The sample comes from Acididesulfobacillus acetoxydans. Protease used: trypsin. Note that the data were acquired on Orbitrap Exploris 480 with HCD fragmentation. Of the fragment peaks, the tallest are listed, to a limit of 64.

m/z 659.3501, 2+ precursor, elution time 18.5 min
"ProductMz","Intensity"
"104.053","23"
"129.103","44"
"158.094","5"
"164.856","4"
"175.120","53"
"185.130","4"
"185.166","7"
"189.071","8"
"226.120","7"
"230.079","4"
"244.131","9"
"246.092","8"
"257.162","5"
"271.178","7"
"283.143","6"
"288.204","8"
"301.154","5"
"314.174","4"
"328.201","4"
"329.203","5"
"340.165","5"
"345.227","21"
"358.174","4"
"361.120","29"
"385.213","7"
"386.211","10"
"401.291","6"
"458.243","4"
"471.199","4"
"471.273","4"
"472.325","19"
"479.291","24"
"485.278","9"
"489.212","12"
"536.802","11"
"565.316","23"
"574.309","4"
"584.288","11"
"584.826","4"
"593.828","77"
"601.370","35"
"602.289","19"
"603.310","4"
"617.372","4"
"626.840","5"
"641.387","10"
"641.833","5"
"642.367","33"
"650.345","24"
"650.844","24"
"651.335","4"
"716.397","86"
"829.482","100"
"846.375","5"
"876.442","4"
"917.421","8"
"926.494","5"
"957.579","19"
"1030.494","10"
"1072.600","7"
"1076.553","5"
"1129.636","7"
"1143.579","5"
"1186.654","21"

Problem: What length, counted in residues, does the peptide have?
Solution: 12 amino acid residues.

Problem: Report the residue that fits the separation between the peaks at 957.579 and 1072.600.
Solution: gap=115.021; residue=aspartate (D); residue mass=115.027

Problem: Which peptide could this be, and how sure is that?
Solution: MGGDKLDEAIIR, 0.99

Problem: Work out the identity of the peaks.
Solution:
* 175.120 = y1 +R
* 288.204 = y2 +I
* 401.291 = y3 +I
* 472.325 = y4 +A
* 601.370 = y5 +E
* 716.397 = y6 +D
* 829.482 = y7 +L
* 957.579 = y8 +K
* 479.291 = y8++
* 1072.600 = y9 +D
* 536.802 = y9++
* 1129.636 = y10 +G
* 565.316 = y10++
* 1186.654 = y11 +G
* 593.828 = y11++
* 189.071 = b2 +MG
* 246.092 = b3 +G
* 361.120 = b4 +D
* 489.212 = b5 +K
* 846.375 = b8 +LDE
* 1030.494 = b10 +AI
* 1143.579 = b11 +I
* 158.094 = y1-NH3
* 271.178 = y2-NH3
* 584.826 = y11-H2O++
* 471.199 = b5-H2O
* 584.288 = b6-H2O
* 650.345 = parent-H2O++
* 185.130 = int(AI)
* 230.079 = int(GGD)
* 244.131 = int(DK)
* 301.154 = int(GDK)
* 314.174 = int(EAI)
* 358.174 = int(GGDK)
* 104.053 = immonium M
* 650.844 = parent-H2O++ iso1

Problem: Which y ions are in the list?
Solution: y1, y2, y3, y4, y5, y6, y7, y8, y9, y10 and y11.

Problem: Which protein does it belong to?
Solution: Cell shape-determining protein MreB (mreB, A0A8S0W6C3), residues 199 to 210.